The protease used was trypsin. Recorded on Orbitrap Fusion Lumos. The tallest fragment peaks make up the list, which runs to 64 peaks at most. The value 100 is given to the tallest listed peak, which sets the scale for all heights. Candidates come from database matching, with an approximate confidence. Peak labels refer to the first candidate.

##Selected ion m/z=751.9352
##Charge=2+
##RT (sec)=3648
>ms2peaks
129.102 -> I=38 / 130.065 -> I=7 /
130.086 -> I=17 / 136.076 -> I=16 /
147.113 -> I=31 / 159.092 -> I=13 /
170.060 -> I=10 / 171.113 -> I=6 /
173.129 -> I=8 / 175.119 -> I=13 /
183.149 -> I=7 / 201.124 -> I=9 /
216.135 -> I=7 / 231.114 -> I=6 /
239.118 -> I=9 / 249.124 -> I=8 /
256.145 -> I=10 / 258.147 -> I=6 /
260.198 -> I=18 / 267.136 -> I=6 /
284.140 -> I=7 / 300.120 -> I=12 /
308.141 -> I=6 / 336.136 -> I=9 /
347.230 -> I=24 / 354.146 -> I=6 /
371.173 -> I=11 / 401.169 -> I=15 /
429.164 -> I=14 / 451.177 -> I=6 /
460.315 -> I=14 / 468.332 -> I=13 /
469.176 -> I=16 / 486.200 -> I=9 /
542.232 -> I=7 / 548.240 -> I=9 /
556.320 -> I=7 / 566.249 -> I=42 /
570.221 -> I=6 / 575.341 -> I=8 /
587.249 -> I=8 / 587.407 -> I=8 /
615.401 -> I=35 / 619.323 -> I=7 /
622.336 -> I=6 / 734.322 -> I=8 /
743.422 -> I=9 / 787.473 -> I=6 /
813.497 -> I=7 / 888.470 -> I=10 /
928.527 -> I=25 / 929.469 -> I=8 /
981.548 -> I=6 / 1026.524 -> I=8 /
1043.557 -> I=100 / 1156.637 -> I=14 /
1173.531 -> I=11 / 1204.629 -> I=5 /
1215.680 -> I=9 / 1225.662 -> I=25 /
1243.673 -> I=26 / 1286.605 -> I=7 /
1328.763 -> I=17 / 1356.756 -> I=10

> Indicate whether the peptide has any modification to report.
None.

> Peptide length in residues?
Length: 13 residues.

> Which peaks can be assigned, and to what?
147.113 (y_1), 260.198 (y_2), 347.230 (y_3), 460.315 (y_4), 575.341 (y_5), 888.470 (y_8), 468.332 (b_4), 615.401 (b_5), 813.497 (b_7), 928.527 (b_8), 1043.557 (b_9), 1156.637 (b_10), 1243.673 (b_11), 622.336 (b_11(2+)), 1356.756 (b_12), 129.102 (y_1-18), 130.086 (y_1-17), 1026.524 (b_9-17), 1225.662 (b_11-18), 587.407 (a_5), 1215.680 (a_11), 1328.763 (a_12), 743.422 (parent-17(2+)), 173.129 (int IS-28), 201.124 (int IS), 429.164 (int PTDD)

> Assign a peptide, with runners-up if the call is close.
RLVVFPTDDISLK
P(correct): 99%